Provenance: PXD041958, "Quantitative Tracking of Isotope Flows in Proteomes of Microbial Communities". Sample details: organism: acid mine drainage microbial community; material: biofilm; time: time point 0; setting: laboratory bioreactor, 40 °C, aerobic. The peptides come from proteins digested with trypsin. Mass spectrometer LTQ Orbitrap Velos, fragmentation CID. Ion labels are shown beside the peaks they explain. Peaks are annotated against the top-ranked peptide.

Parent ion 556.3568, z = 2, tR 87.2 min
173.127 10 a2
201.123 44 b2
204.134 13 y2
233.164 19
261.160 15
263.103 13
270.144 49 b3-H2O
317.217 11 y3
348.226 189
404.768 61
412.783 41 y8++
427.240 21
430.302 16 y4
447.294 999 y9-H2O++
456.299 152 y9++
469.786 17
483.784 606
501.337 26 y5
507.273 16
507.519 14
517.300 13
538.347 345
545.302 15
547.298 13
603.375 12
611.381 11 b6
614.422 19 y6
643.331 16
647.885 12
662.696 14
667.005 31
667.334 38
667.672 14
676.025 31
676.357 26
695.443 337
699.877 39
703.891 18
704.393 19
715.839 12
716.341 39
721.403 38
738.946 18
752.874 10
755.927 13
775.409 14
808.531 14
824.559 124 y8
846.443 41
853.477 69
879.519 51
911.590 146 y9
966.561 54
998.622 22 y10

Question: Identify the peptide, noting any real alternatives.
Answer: {"ISSPLIALIGK": 0.99}

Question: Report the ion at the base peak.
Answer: m/z 447.294 is due to y9-H2O++, that is, the last 9 residues (SPLIALIGK), charge 2+ after loss of water.